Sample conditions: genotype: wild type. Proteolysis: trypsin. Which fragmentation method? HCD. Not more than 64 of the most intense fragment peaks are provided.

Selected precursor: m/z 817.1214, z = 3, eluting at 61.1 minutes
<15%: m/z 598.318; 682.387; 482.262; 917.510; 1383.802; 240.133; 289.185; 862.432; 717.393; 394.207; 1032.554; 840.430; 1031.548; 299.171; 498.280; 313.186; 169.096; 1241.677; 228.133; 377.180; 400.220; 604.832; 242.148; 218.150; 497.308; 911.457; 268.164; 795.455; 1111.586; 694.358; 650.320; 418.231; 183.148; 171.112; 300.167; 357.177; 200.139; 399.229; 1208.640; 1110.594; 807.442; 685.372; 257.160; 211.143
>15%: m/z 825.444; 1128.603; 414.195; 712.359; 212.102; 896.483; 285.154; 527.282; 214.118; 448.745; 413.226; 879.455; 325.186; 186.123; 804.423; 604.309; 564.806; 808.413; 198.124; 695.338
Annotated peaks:
171.112,b1
183.148,int(IP-CO)
186.123,int(VN-CO)
200.139,y2-H2O
211.143,int(IP)
212.102,int(PN)
214.118,int(VN)
218.150,y2
228.133,int(NL)
257.160,a2
285.154,b2
289.185,y3
299.171,int(IAN)
313.186,int(VNV)
325.186,int(IPN)
357.177,int(NEI)
394.207,y7-NH3^2
400.220,y4-H2O
414.195,b3
418.231,y4
527.282,b4
564.806,y10^2
598.318,b5
604.309,y5
694.358,b6-H2O
695.338,b6-NH3
712.359,b6
717.393,y6
804.423,y7
807.442,b7-H2O
808.413,b7-NH3
825.444,b7
879.455,b8-NH3
896.483,b8
917.510,y8
1031.548,y9
1032.554,y9 isotope
1110.594,y10-H2O
1111.586,y10-NH3
1128.603,y10
1241.677,y11
Shortlist:
1) (cam)-LNEIANLAVNVIPNLSLWEAAK - good
Calculated mass: 2448.3377 Da; Error: +1.9 ppm; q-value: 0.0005; Neutral mass: 2448.342 Da; Residues whose order the peaks leave open: V9-V11, A21-K22